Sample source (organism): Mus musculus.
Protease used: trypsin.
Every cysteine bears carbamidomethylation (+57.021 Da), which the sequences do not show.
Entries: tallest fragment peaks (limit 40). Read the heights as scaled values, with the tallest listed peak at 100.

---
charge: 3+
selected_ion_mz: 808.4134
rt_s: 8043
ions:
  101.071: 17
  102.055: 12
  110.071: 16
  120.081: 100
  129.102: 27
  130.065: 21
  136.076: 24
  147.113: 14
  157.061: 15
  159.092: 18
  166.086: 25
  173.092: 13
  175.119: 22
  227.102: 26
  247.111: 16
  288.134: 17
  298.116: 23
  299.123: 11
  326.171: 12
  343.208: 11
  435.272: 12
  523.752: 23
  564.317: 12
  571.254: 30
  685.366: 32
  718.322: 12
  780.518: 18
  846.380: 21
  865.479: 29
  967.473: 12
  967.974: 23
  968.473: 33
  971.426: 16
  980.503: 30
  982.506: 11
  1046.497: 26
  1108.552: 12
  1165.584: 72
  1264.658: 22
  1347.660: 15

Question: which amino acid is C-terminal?
R, that is, arginine.

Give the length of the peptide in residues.
Its length is 20 residues.

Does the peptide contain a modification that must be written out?
Yes, this peptide carries oxidation on M2.

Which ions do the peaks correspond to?
mz,ion
175.119,y1 +R
435.272,y3 +IF
564.317,y4 +E
865.479,y7 +STL
980.503,y8 +D
1108.552,y9 +Q
1165.584,y10 +G
1264.658,y11 +V
247.111,b2 +VM(ox)
1046.497,b8
523.752,b8^2+
982.506,b8-CH4SO
101.071,Imm-Q
102.055,Imm-E
120.081,Imm-F
159.092,Imm-W

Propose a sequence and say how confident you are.
VM(ox)LDKWEQIVGQDSTLEIFR, probability 0.99